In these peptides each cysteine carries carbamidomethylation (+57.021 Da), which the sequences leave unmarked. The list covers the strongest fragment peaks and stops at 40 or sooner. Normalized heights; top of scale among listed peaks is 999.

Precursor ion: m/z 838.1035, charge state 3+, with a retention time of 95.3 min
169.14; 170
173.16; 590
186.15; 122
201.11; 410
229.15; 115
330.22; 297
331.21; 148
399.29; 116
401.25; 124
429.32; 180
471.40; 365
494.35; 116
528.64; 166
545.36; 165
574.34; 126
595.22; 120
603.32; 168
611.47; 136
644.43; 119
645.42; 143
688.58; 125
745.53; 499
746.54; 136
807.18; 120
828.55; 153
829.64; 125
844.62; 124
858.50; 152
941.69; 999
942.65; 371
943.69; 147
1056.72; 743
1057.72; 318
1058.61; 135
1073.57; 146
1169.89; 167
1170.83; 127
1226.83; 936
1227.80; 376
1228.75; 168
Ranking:
1. TVEVADCLNANVGIDPVTVVDLAK, very high, 99%
Elemental formula: C108H182N28O38S
Mass error: -0.2 ppm
Bond coverage: 12 of 23
Protein: Myosin H (TGME49_243250, A0A125YQD4)
Residues: 67-90
Observed mass: 2511.289 Da
Fragment annotation: 173.16 is a2 | 201.11 is b2 | 330.22 is b3 | 429.32 is b4 | 471.40 is y9 2+ | 545.36 is y5 | 644.43 is y6 | 745.53 is y7 | 746.54 is y7 13C | 844.62 is y8 | 941.69 is y9 | 942.65 is y9 13C | 1056.72 is y10 | 1057.72 is y10 13C | 1073.57 is b10 | 1169.89 is y11 | 1170.83 is y11 13C | 1226.83 is y12 | 1227.80 is y12 13C

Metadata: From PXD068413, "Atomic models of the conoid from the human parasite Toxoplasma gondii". Sample: Toxoplasma gondii. Protease: trypsin. Spectrometer: Orbitrap Eclipse. Fragment masses are of low resolution, good to about 0.5 m/z.